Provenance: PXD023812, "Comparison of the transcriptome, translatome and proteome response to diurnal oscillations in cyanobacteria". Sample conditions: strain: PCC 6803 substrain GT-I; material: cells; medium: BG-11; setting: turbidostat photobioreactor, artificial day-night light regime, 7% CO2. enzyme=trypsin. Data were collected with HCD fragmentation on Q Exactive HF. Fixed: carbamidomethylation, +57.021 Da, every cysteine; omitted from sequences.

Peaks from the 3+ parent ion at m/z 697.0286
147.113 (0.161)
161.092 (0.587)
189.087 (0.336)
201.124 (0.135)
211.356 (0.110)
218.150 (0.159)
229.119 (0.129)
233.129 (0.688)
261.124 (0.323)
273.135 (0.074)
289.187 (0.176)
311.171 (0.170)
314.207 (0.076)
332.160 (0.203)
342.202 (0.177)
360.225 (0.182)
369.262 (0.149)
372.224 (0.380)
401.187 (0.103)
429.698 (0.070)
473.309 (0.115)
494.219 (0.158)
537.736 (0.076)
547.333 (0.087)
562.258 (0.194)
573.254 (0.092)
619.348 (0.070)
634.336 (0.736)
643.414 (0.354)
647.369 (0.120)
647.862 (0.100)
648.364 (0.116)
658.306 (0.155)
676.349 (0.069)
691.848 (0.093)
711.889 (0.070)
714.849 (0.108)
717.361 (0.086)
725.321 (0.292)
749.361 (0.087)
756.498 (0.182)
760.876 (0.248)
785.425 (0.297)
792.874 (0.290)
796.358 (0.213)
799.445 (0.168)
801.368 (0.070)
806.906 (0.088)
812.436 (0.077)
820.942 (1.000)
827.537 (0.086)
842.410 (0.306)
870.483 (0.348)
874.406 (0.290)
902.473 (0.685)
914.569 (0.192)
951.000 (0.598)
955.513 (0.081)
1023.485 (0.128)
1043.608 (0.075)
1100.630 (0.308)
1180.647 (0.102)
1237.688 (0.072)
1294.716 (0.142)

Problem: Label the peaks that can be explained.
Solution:
y1+ +K: 147.113
y2+ +A: 218.150
y3+ +A: 289.187
y4+ +A: 360.225
y5+ +L: 473.309
y7+ +GL: 643.414
y8+ +L: 756.498
y9+ +A: 827.537
y10+ +S: 914.569
y11+ +E: 1043.608
y12+ +G: 1100.630
y13+ +H: 1237.688
y13++: 619.348
y14+ +G: 1294.716
y14++: 647.862
y15++ +Q: 711.889
y16++ +F: 785.425
y17++ +A: 820.942
y18++ +Y: 902.473
y19++ +P: 951.000
y19+++: 634.336
b2+ +TS: 189.087
y2-NH3+: 201.124
y17-NH3++: 812.436
a2+: 161.092
internal PY-CO: 233.129
internal PY: 261.124
internal PYA: 332.160
y14++ 13C: 648.364

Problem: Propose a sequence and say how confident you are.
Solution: TSPYAFQGHGESALGLLAAAK [almost certain]